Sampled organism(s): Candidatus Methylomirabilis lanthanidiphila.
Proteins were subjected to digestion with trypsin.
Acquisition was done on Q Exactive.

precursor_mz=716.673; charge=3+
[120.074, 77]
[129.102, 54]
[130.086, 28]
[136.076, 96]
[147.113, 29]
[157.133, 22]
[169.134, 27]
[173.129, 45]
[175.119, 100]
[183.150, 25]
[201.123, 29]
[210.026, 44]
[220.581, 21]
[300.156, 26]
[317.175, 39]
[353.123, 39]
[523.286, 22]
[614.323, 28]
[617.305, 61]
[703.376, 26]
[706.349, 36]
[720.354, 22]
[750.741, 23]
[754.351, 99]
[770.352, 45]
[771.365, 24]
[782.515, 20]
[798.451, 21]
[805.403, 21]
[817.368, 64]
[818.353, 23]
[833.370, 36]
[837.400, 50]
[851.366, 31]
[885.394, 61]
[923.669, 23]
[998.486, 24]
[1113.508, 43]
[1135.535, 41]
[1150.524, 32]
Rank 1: [+27.9949]-HPSGPLM[+15.9949]SIADLMGMEYVR
Match probability: 0.25
Alternatives: HPS[+27.9949]GPLM[+15.9949]SIADLMGMEYVR - 0.15
Measured neutral mass: 2146.997 Da
Assignments (top candidate): 136.08 imm Y, 175.12 y1, 300.16 b6-H2O^2, 617.31 b6, 754.35 y6, 833.37 b8-H2O, 851.37 b8, 885.39 y7, 998.49 y8, 1113.51 y9, 1150.52 b11